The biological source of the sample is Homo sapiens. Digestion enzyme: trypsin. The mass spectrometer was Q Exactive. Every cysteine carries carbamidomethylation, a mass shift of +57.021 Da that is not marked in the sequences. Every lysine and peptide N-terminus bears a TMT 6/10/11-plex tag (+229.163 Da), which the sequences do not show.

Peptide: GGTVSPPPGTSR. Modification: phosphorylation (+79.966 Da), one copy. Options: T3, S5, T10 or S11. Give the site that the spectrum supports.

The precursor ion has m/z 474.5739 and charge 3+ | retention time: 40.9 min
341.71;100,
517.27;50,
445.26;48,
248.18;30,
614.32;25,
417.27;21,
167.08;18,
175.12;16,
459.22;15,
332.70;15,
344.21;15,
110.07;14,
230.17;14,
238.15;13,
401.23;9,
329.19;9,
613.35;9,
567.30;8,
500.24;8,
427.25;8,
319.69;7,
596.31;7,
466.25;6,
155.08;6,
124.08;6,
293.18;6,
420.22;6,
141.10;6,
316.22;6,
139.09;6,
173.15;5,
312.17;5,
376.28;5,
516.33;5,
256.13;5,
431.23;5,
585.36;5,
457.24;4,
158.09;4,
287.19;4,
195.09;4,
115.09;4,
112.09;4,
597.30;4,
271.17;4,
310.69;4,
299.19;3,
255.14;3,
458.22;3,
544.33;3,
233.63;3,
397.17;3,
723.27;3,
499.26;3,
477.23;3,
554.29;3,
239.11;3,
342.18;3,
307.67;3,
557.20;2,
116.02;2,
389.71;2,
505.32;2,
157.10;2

The observation of b3 at 445.26 and b4 at 544.33 is consistent with S5 and inconsistent with T3. Supporting ion data: y4 at 420.22, y5 at 517.27 and y6 at 614.32. Fit: S5, not T10. Compatible with y4 at 420.22, y5 at 517.27 and y6 at 614.32: S5. Not compatible: S11. The position is S5, as in GGTVS[Phospho]PPPGTSR.

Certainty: 90%
Assignments: 175.12 = y1, 420.22 = y4, 517.27 = y5, 614.32 = y6, 307.67 = y6++, 287.19 = b1, 344.21 = b2, 445.26 = b3, 544.33 = b4, 158.09 = y1-NH3, 499.26 = y5-H2O, 500.24 = y5-NH3, 596.31 = y6-H2O, 597.30 = y6-NH3, 427.25 = b3-H2O, 613.35 = b5-H3PO4, 316.22 = a2, 417.27 = a3, 516.33 = a4, 256.13 = int PGT, 112.09 = imm R-NH3, 230.17 = tag ion